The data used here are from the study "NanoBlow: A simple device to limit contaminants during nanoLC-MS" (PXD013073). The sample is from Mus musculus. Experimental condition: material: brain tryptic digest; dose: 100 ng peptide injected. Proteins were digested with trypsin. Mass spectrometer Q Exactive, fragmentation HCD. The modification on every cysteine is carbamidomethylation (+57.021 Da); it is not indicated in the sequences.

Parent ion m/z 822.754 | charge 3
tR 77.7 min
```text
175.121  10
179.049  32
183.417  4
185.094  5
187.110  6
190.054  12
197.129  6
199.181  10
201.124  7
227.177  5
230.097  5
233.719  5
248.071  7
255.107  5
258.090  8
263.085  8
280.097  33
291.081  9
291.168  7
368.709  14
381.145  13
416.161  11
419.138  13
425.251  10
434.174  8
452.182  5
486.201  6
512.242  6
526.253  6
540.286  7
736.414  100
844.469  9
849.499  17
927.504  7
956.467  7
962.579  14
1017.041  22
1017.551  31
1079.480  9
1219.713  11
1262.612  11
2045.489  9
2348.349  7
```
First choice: VSSCPCVETVQGSLLIPVHVER (0.90)
Modified residues: only the fixed ones
Elemental formula: C105H176N30O34S2
Intensity explained: 59%
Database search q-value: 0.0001
Protein: Plexin-B1 (Plxnb1, Q8CJH3)
Residues whose order the peaks leave open: V1-S2, S3-C4, P5-Q11, G12-L14, P17-V18, H19-E21
Ions assigned: 175.121 [y1]; 540.286 [y4]; 736.414 [y6]; 368.709 [y6(2+)]; 849.499 [y7]; 425.251 [y7(2+)]; 962.579 [y8]; 1219.713 [y11]; 1017.041 [y18(2+)]; 187.110 [b2]; 434.174 [b4]; 416.161 [b4-18]; 197.129 [internal PV]; 199.181 [internal LL-28]; 201.124 [internal TV]; 227.177 [internal LL]; 230.097 [internal CP-28]; 248.071 [internal SC]; 258.090 [internal CP]; 486.201 [internal PCVE]; 1017.551 [y18(2+) 13C]